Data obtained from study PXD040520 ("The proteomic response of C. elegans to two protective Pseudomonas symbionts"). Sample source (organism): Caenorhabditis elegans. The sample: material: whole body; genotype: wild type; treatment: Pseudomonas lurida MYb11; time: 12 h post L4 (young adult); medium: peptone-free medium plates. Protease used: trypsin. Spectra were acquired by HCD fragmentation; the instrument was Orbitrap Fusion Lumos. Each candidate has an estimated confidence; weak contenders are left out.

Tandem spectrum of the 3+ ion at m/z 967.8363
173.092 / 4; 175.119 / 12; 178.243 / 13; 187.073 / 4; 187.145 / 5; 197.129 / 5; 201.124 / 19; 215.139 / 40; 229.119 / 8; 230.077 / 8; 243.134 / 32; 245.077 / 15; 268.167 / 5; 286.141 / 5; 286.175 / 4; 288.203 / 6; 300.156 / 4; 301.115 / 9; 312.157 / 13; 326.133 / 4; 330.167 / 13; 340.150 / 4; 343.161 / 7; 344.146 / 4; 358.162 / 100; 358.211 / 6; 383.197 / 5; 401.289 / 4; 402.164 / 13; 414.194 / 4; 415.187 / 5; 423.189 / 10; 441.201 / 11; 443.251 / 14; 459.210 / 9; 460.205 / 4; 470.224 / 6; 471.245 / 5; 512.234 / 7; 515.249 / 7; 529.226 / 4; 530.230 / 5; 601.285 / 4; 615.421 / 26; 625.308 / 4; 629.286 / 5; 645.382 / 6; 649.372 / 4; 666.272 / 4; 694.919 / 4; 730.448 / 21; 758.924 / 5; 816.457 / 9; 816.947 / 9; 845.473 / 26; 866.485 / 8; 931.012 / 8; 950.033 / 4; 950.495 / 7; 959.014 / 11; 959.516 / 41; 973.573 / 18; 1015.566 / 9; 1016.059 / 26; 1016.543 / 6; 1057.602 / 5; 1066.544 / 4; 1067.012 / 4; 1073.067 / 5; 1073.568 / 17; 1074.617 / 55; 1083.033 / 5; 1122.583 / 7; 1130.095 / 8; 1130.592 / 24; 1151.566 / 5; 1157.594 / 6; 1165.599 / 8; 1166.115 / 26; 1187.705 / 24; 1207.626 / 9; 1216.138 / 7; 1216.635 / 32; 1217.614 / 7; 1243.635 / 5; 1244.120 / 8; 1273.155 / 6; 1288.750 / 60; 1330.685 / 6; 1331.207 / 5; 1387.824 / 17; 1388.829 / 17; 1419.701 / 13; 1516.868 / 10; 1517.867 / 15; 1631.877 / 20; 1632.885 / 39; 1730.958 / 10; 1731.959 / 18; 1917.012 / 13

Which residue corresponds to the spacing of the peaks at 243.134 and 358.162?
That is a gap of 115.028, so it matches aspartate (D) (residue mass 115.027).

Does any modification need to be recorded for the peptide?
Nope.

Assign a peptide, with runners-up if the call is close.
#1 IEDITANDLGEVDEVTITKDDTLLLR (prob. 99%)

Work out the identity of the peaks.
173.092 (internal TA) | 175.119 (y1) | 187.073 (internal GE) | 201.124 (internal VT) | 215.139 (a2) | 229.119 (internal DI) | 230.077 (internal ND) | 243.134 (b2) | 245.077 (internal ED) | 268.167 (internal ITA-H2O) | 286.141 (internal DLG) | 286.175 (internal ITA) | 288.203 (y2) | 300.156 (internal LGE) | 301.115 (internal AND) | 326.133 (internal EVD-H2O) | 330.167 (a3) | 340.150 (b3-H2O) | 343.161 (internal NDL) | 344.146 (internal EVD) | 358.162 (b3) | 401.289 (y3) | 402.164 (internal TAND) | 415.187 (internal DLGE) | 443.251 (a4) | 459.210 (internal EDIT) | 460.205 (internal TKDD) | 471.245 (b4) | 615.421 (y5) | 730.448 (y6) | 758.924 (y13++) | 816.457 (y14++) | 845.473 (y7) | 950.495 (y17-NH3++) | 959.014 (y17++) | 973.573 (y8) | 1015.566 (y18++) | 1057.602 (y9-NH3) | 1073.067 (y19++) | 1074.617 (y9) | 1130.095 (y20++) | 1165.599 (y21++) | 1187.705 (y10) | 1207.626 (y22-NH3++) | 1216.138 (y22++) | 1288.750 (y11) | 1387.824 (y12) | 1388.829 (y12 M+1) | 1516.868 (y13) | 1517.867 (y13 M+1) | 1631.877 (y14) | 1632.885 (y14 M+1) | 1730.958 (y15) | 1731.959 (y15 M+1) | 1917.012 (y17)

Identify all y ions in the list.
y1, y2, y3, y5, y6, y7, y8, y9, y10, y11, y12, y13, y14, y15, y17, y18, y19, y20, y21 and y22.